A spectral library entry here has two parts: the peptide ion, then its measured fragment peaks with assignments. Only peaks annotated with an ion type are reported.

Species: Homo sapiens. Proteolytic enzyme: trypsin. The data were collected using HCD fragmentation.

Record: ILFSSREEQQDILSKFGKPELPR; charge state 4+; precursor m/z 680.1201
120.081; 9 = immonium F
158.093; 5 = y1-NH3
175.118; 7 = y1
199.181; 43 = a2
227.175; 25 = b2
272.172; 11 = y2
579.836; 3 = y10^2
611.348; 9 = y5
636.379; 3 = y11^2
750.423; 6 = y13^2
782.081; 21 = y20^3
796.467; 8 = y7
814.462; 3 = y14^2
831.105; 100 = y21^3
868.801; 20 = y22^3
869.133; 37 = y22^3 13C
943.525; 8 = y8
How sure: 99%

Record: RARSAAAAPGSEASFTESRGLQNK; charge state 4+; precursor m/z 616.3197
226.119; 12 = internal APG
261.156; 26 = y2
372.189; 8 = y3-NH3
378.218; 25 = b8^2
401.730; 16 = y7^2
455.255; 21 = b10^2
489.766; 16 = b11-H2O^2
498.771; 32 = b11^2
559.323; 8 = y5
563.292; 100 = b12^2
569.950; 15 = y16^3
590.314; 9 = y10^2
598.810; 44 = b13^2
611.816; 18 = parent-H2O^4
612.065; 59 = parent-NH3^4
612.314; 52 = parent-NH3^4 13C
633.322; 42 = b14-H2O^2
635.315; 9 = b19^3
642.326; 58 = b14^2
654.326; 10 = b20^3
667.362; 12 = b7-NH3
669.346; 11 = y12^2
692.022; 24 = b21^3
715.861; 14 = b15^2
734.706; 58 = b22^3
755.432; 11 = b8
772.724; 30 = b23^3
773.052; 57 = b23^3 13C
785.424; 14 = y7-NH3
802.451; 22 = y7
830.906; 12 = b17^2
831.410; 15 = b17^2 13C
854.417; 23 = y16^2
914.465; 15 = y8-NH3
931.495; 26 = y8
1015.516; 22 = y9-NH3
1032.544; 43 = y9
1162.587; 10 = y10-NH3
1179.613; 17 = y10
1249.621; 8 = y11-NH3
1266.641; 16 = y11
How sure: 99%